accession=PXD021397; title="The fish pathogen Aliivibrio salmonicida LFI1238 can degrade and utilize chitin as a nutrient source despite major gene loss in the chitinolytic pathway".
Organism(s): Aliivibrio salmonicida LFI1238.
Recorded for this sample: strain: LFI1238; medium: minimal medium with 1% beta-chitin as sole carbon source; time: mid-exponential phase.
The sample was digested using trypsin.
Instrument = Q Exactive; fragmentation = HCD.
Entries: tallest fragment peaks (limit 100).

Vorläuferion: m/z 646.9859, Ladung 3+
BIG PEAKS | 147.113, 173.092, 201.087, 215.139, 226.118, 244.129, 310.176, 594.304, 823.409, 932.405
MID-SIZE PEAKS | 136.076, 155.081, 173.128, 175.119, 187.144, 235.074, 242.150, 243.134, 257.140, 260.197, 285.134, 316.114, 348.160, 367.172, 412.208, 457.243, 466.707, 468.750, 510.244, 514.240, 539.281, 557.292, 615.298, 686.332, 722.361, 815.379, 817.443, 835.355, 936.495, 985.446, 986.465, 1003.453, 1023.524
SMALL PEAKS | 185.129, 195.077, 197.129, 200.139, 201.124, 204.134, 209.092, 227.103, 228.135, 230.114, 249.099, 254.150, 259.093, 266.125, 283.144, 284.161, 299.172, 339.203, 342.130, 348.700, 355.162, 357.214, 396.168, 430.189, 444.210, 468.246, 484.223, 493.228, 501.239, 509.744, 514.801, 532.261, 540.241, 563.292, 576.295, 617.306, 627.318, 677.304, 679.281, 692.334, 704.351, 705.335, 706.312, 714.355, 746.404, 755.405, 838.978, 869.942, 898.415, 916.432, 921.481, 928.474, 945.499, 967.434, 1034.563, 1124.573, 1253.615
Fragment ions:
ion	m/z
y1	147.113
y2	310.176
y3	457.243
y4	594.304
y5	722.361
y6	823.409
y6++	412.208
y7	936.495
y7++	468.750
y8	1023.524
y9	1124.573
y10	1253.615
y14++	869.942
b2	201.087
b3	316.114
b4	444.210
b5	557.292
b6	686.332
b7	815.379
b8	916.432
b9	1003.453
y4-H2O	576.295
y5-NH3	705.335
b5-H2O	539.281
b8-H2O	898.415
b9-H2O	985.446
b9-H2O++	493.228
a2	173.092
internal-SI-CO	173.128
internal-IT-CO	187.144
internal-IT-H2O	197.129
internal-SI	201.124
internal-IT	215.139
internal-TQ	230.114
internal-IE	243.134
internal-DK	244.129
internal-HF-CO	257.140
internal-EE	259.093
internal-QH	266.125
internal-HF	285.134
internal-DKI	357.214
internal-TQH	367.172
internal-TQHF	514.240
imm Y	136.076
Best candidate: AEDKIEETSITQHFYK
Assignment confidence: almost certain
Mods: none; Intensity explained: 62%; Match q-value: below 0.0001; Protein match: ATP-independent RNA helicase (DEAD/DEAH box helicase) (dbpA, B6EQC8); Precursor neutral mass: 1937.936 Da; Order not fixed by the main ion series: A1-E2